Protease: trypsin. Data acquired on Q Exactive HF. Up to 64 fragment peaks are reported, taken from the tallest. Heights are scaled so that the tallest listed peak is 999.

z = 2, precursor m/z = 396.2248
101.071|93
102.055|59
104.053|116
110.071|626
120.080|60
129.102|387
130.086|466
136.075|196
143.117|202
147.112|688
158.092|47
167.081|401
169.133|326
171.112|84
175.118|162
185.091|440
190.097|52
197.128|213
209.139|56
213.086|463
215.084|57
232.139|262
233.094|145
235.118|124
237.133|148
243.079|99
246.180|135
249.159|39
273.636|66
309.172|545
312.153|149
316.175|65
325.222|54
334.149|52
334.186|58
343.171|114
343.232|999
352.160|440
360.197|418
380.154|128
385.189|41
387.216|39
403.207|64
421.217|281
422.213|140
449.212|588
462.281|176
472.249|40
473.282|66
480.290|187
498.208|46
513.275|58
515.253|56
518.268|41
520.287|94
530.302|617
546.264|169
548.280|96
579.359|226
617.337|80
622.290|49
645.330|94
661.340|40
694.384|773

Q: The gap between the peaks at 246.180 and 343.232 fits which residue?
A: A residue mass of 97.053, that of proline (P), matches the observed gap of 97.052.

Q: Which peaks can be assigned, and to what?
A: y1 +K at 147.112 | y2 +V at 246.180 | y3 +P at 343.232 | y4 +H at 480.290 | y5 +V at 579.359 | y6 +D at 694.384 | b2 +PD at 213.086 | b3 +V at 312.153 | b4 +H at 449.212 | b5 +P at 546.264 | b5²⁺ at 273.636 | b6 +V at 645.330 | y1-H2O at 129.102 | y1-NH3 at 130.086 | y3-H2O at 325.222 | y4-H2O at 462.281 | a2 at 185.091 | a4 at 421.217 | a5 at 518.268 | a6 at 617.337 | precursor-H2O²⁺ at 387.216 | int. PV-CO at 169.133 | int. PV at 197.128 | int. VH-CO at 209.139 | int. HP at 235.118 | int. VH at 237.133 | int. VHP at 334.186 | int. DVH at 352.160 | H immonium at 110.071

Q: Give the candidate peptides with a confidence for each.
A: PDVHPVK (99%)

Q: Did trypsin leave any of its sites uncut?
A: None present.